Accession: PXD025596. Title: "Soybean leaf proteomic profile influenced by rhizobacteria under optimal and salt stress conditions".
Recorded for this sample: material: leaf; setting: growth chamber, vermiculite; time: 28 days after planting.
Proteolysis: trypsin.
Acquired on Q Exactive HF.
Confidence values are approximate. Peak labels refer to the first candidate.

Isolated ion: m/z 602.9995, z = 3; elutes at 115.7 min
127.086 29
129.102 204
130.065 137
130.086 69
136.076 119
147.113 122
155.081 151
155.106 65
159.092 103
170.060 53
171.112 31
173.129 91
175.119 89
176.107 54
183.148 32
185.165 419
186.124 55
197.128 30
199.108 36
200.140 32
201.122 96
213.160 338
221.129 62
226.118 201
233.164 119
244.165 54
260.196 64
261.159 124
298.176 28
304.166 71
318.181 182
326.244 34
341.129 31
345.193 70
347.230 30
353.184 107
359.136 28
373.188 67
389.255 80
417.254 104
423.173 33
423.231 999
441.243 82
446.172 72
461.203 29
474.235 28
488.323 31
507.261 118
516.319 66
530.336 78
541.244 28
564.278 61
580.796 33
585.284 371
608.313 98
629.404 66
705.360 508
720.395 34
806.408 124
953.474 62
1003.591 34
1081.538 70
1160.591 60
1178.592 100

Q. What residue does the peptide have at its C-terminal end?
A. Lysine, i.e. K.

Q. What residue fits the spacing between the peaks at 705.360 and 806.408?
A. The separation is 101.048, consistent with threonine (T) at residue mass 101.048.

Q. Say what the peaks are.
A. y1-H2O at 129.10, y1-NH3 at 130.09, y1 at 147.11, a2 at 185.17, b2 at 213.16, int(PGA) at 226.12, y2 at 260.20, int(FGV) at 304.17, int(IFG) at 318.18, b3 at 326.24, int(PTC[+57.0215]-H2O) at 341.13, y3 at 347.23, y6^2 at 353.18, int(PTC[+57.0215]) at 359.14, int(PGAF) at 373.19, int(PTC[+57.0215]S) at 446.17, int(PGAFT) at 474.24, y4 at 507.26, b5 at 530.34, y11-H2O^2 at 580.80, y5 at 608.31, b6 at 629.40, y6 at 705.36, y7 at 806.41, y8 at 953.47, y10 at 1081.54, y11-H2O at 1160.59, y11 at 1178.59

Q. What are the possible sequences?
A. VIIFGVPGAFTPTC[+57.0215]SLK (firm)